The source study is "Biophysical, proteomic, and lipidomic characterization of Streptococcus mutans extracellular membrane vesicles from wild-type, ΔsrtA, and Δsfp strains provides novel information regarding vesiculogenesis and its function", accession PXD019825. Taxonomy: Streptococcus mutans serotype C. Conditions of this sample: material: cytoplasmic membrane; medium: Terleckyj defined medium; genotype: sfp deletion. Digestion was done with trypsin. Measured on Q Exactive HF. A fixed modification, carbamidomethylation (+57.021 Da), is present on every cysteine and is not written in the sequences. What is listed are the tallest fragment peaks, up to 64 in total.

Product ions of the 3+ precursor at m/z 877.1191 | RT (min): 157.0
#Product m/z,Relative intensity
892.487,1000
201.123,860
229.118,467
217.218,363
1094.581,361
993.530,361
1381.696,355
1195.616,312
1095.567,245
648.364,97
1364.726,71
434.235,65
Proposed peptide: DILDTDTYIVVWTTTPFTITASR, 90%
Mods: none; Formula: C120H185N27O39; Calculated monoisotopic mass: 2628.3323 Da; Bond coverage: 8 of 22; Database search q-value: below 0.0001; Protein match: Isoleucine--tRNA ligase (ileS, Q8DVD3); Location: 219-241
Labelled peaks:
a2	201.123
b2	229.118
y4	434.235
y6	648.364
y8	892.487
y9	993.530
y10	1094.581
y11	1195.616
y12	1381.696